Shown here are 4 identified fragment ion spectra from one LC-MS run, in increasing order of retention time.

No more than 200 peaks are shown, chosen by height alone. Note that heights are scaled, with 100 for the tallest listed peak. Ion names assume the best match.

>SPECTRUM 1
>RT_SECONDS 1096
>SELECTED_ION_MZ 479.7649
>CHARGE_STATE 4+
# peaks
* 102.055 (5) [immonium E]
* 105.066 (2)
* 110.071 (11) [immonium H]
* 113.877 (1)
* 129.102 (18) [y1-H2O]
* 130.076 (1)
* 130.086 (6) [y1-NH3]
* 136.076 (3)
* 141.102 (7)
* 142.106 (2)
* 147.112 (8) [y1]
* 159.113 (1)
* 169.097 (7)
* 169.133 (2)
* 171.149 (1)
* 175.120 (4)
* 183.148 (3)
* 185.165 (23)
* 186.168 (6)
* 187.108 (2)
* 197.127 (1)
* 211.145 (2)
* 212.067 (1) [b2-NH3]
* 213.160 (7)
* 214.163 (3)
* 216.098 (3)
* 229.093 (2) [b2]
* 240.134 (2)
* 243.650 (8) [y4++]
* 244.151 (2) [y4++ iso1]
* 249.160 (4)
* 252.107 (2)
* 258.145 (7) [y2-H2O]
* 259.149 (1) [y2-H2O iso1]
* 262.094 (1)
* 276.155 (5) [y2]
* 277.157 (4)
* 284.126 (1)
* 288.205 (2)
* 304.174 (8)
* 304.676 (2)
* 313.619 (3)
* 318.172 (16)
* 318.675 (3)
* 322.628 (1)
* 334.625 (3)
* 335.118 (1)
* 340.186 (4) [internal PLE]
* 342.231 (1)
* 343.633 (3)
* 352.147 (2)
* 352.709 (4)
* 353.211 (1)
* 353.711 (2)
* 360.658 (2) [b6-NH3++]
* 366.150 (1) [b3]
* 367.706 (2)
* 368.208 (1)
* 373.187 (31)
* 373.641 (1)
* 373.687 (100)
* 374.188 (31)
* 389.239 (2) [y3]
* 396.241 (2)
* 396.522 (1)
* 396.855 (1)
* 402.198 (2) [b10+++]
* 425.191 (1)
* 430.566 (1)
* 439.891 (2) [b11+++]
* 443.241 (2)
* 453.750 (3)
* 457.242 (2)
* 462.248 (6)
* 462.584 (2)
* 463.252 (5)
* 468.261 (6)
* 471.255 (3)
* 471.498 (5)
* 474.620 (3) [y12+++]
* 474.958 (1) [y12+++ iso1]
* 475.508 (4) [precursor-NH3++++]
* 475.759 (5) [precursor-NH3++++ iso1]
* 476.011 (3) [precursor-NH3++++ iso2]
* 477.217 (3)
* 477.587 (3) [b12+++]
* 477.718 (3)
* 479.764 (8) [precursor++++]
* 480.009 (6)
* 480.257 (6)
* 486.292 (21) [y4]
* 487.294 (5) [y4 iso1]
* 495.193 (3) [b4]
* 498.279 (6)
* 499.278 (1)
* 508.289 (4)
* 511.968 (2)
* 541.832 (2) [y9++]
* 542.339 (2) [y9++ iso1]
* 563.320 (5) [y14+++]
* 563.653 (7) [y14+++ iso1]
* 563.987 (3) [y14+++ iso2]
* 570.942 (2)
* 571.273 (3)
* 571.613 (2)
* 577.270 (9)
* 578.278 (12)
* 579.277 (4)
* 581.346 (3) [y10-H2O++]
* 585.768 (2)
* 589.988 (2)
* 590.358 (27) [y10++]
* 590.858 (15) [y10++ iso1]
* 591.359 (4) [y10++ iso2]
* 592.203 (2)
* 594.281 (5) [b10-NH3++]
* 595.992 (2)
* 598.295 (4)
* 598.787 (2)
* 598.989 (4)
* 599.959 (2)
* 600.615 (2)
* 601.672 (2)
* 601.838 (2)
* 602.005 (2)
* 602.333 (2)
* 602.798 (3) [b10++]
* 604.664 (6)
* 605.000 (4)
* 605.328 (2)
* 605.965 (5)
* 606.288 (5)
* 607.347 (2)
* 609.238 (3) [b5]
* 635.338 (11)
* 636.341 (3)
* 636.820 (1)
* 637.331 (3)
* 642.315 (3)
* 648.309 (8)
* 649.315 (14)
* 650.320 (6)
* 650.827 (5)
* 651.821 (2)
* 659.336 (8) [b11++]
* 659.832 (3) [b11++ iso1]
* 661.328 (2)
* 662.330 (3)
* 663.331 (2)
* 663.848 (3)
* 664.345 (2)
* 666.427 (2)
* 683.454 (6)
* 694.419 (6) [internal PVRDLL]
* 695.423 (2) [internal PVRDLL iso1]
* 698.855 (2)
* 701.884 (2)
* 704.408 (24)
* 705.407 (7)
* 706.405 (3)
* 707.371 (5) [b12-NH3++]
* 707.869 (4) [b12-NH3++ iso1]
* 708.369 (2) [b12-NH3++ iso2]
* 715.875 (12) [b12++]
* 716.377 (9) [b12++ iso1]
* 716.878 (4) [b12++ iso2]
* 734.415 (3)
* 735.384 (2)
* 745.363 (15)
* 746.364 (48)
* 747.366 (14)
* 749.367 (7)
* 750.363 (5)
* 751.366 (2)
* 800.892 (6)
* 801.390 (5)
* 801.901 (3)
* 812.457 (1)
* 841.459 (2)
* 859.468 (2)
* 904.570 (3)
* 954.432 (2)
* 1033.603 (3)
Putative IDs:
1. NNHENKPVRDLLPLEK - 0.99

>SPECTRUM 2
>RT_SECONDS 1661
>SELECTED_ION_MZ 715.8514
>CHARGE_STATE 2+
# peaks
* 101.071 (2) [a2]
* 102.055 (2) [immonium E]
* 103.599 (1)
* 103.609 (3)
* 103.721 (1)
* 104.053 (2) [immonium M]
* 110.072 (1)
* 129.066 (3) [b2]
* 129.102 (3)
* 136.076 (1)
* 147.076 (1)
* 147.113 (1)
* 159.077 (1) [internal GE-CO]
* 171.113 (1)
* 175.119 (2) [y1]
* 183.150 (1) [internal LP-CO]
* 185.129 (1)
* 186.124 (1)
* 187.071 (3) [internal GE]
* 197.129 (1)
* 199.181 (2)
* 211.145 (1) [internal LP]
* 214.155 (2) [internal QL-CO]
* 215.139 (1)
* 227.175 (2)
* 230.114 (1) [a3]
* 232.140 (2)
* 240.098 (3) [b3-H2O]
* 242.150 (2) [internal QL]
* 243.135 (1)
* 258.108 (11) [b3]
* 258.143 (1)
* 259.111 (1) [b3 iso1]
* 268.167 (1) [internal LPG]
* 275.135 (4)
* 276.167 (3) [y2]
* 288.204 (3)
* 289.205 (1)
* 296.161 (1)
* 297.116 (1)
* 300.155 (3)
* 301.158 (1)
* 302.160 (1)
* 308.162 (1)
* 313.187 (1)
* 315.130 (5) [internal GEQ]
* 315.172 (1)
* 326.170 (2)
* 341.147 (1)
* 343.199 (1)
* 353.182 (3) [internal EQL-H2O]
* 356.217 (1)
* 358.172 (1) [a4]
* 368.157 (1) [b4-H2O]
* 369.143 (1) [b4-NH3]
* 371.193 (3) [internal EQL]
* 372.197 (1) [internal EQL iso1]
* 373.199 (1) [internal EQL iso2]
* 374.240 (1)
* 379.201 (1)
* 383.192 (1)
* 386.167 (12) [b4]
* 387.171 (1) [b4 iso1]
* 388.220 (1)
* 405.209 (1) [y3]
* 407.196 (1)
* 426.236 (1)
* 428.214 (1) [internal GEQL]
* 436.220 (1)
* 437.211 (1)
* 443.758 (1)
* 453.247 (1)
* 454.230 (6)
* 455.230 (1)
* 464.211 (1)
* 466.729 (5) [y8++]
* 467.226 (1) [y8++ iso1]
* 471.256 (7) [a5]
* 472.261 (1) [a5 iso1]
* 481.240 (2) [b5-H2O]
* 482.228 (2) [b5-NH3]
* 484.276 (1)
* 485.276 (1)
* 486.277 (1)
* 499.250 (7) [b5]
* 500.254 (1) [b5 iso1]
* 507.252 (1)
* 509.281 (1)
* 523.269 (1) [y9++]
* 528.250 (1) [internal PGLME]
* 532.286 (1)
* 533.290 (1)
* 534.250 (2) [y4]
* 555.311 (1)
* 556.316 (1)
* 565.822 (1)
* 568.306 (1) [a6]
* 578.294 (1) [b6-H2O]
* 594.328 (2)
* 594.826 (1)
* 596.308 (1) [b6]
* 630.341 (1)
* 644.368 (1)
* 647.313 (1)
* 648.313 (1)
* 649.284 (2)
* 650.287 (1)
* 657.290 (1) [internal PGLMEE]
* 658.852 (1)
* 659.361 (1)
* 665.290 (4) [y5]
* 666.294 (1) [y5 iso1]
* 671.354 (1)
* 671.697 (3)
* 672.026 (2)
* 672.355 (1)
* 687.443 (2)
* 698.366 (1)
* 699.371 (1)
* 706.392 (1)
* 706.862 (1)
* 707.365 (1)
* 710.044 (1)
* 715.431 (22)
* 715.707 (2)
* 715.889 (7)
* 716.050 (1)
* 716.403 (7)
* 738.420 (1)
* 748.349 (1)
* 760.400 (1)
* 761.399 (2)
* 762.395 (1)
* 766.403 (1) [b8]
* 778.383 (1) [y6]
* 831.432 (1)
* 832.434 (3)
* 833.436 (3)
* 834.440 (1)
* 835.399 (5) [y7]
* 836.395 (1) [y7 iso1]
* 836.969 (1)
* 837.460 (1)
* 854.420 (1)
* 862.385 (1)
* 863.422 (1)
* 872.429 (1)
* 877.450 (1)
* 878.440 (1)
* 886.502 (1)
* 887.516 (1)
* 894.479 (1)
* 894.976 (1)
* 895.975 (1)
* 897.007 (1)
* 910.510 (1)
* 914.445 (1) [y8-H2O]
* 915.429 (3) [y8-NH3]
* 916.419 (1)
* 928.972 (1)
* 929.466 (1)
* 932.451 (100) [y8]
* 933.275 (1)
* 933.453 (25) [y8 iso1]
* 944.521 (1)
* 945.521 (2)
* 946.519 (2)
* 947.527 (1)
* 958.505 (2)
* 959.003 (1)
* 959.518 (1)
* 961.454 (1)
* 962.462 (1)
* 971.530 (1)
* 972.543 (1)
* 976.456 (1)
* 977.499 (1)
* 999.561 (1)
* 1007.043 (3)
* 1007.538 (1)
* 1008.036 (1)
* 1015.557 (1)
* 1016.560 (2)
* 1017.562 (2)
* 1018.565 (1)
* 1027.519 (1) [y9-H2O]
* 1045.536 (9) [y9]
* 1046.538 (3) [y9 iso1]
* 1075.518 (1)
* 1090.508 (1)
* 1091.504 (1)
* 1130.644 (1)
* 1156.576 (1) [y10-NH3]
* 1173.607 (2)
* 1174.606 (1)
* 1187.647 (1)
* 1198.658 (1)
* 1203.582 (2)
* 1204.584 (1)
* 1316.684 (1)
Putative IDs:
1. AGEQLPGLMEETR - 0.99
Likely interfering peptide: IGELALALDGKDGR/2 at m/z 714.40, with b2 171.11, y2 232.14, b3 300.16, b5 484.28, y5 532.29, y6 647.31, y7 760.40, y8 831.43, y9 944.52, y10 1015.56

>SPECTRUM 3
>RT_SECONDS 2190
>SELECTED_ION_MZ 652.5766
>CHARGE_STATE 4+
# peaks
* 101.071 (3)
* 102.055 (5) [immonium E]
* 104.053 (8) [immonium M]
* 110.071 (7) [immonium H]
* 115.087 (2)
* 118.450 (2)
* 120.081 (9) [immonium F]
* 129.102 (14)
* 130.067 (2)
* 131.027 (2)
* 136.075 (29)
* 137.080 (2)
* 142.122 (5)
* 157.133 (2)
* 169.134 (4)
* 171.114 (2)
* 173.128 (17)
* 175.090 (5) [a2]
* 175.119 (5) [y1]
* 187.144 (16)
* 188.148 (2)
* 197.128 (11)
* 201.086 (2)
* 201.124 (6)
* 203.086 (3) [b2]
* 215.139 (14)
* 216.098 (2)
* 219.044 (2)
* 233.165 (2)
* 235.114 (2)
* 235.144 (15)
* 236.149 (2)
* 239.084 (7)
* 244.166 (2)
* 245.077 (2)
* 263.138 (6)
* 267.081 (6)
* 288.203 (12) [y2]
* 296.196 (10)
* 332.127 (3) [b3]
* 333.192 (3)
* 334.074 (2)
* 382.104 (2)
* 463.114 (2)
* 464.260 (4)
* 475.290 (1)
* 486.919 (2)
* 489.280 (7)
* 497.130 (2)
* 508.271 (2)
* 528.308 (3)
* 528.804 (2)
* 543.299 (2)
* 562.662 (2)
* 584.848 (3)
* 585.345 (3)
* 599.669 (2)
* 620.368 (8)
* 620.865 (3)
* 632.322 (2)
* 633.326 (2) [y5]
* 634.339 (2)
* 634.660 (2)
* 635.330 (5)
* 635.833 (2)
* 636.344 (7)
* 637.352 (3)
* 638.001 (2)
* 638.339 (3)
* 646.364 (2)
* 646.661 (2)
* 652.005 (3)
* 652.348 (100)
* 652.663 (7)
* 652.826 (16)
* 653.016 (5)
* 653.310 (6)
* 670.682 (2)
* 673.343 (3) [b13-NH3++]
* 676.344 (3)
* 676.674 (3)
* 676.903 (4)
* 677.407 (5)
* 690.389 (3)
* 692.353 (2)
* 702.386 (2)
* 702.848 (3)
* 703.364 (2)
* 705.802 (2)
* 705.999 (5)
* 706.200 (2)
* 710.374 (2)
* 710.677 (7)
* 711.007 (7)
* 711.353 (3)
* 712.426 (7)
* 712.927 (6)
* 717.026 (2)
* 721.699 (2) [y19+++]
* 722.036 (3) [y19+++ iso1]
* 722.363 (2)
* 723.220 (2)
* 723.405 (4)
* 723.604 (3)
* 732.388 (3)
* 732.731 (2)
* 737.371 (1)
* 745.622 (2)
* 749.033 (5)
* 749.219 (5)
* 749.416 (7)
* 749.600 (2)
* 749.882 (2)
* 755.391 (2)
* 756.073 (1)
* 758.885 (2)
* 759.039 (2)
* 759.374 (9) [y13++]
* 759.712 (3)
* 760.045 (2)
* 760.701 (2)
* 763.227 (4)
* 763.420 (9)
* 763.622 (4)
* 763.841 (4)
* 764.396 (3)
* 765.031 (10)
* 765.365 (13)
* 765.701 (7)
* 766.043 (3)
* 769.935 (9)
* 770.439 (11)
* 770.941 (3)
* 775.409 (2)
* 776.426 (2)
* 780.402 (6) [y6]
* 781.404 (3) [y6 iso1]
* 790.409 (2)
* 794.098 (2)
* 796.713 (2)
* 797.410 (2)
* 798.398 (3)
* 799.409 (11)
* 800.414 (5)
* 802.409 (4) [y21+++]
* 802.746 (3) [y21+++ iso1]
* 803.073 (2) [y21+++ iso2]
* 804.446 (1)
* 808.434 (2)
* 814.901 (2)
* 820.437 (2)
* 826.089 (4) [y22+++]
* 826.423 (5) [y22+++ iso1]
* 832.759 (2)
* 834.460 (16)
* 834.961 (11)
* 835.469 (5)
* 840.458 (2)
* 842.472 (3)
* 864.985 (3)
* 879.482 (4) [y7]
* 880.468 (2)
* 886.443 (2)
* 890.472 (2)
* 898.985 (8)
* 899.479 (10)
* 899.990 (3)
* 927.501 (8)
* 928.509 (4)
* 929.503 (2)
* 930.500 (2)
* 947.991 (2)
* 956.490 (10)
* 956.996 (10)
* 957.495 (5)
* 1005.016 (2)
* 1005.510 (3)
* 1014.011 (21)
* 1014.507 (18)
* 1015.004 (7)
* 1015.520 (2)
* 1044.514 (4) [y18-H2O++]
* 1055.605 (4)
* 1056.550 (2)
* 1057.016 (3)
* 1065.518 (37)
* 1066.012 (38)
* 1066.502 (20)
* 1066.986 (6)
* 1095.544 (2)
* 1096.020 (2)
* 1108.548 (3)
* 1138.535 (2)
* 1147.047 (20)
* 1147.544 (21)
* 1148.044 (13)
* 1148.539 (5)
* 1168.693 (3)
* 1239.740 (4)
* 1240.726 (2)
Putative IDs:
1. MAELGFRVVSNGTDNHVFMVDLR - 0.90

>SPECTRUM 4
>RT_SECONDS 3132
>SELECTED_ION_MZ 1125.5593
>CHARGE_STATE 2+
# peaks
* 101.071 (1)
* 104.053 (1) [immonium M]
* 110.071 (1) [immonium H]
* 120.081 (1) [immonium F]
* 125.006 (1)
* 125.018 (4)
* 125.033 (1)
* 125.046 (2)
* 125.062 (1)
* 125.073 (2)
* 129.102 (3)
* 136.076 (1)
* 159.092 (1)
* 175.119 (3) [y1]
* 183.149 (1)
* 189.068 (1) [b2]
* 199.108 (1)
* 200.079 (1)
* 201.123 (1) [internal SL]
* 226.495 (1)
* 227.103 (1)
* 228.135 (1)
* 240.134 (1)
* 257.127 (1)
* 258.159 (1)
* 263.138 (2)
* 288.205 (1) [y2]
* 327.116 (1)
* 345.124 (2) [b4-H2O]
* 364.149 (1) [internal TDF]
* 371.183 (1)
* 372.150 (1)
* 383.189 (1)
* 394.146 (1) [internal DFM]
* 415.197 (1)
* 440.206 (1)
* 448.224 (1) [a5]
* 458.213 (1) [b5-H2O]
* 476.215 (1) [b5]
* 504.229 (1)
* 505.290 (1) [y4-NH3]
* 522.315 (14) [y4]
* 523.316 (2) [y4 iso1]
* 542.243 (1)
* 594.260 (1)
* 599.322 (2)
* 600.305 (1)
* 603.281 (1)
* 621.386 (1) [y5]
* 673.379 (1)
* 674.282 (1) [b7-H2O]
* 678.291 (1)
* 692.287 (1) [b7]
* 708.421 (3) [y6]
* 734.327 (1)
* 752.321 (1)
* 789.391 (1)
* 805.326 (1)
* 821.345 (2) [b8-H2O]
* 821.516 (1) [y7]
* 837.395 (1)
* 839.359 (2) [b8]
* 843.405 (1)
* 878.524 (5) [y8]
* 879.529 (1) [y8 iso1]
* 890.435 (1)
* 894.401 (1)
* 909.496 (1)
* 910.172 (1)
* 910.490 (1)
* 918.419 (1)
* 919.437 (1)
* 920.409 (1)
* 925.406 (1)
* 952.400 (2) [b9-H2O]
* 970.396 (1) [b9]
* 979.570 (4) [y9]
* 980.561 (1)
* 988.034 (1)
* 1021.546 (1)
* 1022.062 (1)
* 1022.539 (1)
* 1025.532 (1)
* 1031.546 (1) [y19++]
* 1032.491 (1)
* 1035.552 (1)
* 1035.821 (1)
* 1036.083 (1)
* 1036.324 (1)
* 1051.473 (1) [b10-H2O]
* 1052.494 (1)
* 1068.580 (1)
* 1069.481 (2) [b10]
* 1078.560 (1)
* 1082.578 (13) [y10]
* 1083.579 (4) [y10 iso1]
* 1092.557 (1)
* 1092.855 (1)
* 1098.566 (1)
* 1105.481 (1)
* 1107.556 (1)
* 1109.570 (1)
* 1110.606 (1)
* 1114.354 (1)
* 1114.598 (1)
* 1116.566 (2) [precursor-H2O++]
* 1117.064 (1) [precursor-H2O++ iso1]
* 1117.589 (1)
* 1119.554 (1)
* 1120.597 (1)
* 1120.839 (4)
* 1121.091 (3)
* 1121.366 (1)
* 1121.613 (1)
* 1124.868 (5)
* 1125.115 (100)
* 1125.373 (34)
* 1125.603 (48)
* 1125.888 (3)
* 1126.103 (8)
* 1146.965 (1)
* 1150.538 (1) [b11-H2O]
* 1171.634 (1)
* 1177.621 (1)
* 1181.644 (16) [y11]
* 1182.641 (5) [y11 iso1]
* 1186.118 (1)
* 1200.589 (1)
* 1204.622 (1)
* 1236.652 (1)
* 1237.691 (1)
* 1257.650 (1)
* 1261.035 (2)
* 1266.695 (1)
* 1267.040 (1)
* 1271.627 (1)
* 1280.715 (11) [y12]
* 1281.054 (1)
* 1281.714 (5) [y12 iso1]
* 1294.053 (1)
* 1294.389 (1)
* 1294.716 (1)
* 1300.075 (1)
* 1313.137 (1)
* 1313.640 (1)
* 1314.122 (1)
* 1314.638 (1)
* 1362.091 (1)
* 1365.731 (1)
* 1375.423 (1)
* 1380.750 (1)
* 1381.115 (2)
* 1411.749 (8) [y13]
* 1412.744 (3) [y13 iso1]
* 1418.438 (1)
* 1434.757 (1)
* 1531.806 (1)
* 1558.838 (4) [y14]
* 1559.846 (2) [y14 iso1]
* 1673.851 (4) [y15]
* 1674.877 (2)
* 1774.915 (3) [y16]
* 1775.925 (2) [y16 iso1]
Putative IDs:
1. GMSSLTDFMVVCTGLSVPHLR - 0.99

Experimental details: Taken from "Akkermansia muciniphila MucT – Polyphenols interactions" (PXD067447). Sample from Akkermansia muciniphila ATCC BAA-835. The sample: strain: MucT (ATCC BAA-835); material: cells; medium: basal medium; treatment: vehicle control; time: 12 h. Digest: trypsin. The measurements used Orbitrap Exploris 480 as the mass spectrometer and HCD for fragmentation.